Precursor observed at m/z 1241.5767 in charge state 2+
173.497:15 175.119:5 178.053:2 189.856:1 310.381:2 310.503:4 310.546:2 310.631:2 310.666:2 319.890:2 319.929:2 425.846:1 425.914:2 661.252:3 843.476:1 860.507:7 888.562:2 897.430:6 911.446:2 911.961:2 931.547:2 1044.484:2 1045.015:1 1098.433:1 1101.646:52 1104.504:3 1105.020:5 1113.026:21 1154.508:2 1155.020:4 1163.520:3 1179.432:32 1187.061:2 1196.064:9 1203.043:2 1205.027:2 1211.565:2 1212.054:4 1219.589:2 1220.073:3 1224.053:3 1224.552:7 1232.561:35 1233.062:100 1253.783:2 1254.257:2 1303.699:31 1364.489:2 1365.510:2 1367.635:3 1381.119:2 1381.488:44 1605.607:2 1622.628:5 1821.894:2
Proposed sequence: C(cam)PHHERC(cam)SDSDGLAPPQHLIR
Confidence: highly likely, 90%
PTMs: carbamidomethylation on C1 and carbamidomethylation on C7
Calculated mass: 2481.1390 Da
Bonds covered: 8 of 20
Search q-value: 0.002
Residues whose order the peaks leave open: C1-P2, H4-E5, R6-D9, S10-D11, G12-L13, P15-I20
What each peak is:
173.497 15 ?
175.119 5 y1
178.053 2 ?
189.856 1 ?
310.381 2 ?
310.503 4 ?
310.546 2 ?
310.631 2 ?
310.666 2 ?
319.890 2 ?
319.929 2 ?
425.846 1 ?
425.914 2 ?
661.252 3 b5
843.476 1 y7-NH3
860.507 7 y7
888.562 2 ?
897.430 6 ?
911.446 2 y16++
911.961 2 ?
931.547 2 y8
1044.484 2 y18++
1045.015 1 ?
1098.433 1 ?
1101.646 52 y10
1104.504 3 y19-NH3++
1105.020 5 ?
1113.026 21 y19++
1154.508 2 b20++
1155.020 4 b20++ M+1
1163.520 3 ?
1179.432 32 b9
1187.061 2 ?
1196.064 9 ?
1203.043 2 ?
1205.027 2 ?
1211.565 2 ?
1212.054 4 ?
1219.589 2 ?
1220.073 3 ?
1224.053 3 ?
1224.552 7 ?
1232.561 35 precursor-H2O++
1233.062 100 precursor-NH3++
1253.783 2 ?
1254.257 2 ?
1303.699 31 y12
1364.489 2 ?
1365.510 2 ?
1367.635 3 ?
1381.119 2 ?
1381.488 44 b11
1605.607 2 b14-NH3
1622.628 5 b14
1821.894 2 y16

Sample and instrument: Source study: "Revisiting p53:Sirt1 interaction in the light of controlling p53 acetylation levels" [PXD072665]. The biological source of the sample is Homo sapiens. The sample: material: recombinant acetylated p53 with Sirt1; genotype: p53 wild type (tetrameric), acetylated by p300; treatment: Sirt1 deacetylation with NAD+; time: 0 min after Sirt1 addition; extract: ArgC digest. MS2 fragmentation method: HCD.